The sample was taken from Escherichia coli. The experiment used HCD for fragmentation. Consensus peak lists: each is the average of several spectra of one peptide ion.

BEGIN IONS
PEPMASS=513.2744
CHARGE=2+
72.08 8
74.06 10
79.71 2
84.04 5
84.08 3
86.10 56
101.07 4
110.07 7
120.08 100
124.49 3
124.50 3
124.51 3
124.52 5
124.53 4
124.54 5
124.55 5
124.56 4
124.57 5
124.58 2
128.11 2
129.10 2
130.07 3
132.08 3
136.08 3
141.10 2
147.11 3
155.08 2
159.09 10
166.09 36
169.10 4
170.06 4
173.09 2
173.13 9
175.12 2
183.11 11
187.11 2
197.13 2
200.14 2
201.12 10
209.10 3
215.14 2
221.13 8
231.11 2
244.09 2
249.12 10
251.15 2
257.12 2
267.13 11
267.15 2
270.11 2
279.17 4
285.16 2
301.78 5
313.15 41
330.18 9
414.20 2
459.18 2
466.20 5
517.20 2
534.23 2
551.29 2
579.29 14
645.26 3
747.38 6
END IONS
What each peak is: y1 +F 166.09, y2 +L 279.17, b2 +HA 209.10, b4 +EQ 466.20, b5 +L 579.29, b7 +PA 747.38, a5 551.29, internal PA-CO 141.10, internal PA 169.10, immonium E-H2O 84.04, immonium L/I 86.10, immonium Q 101.07, immonium H 110.07, immonium F 120.08
Leading candidate: HAEQLPALF
Assignment confidence: 99%
Modifications: none; Formula: C48H72N12O13; Bond coverage: 5 of 8; Protein's organism: Escherichia coli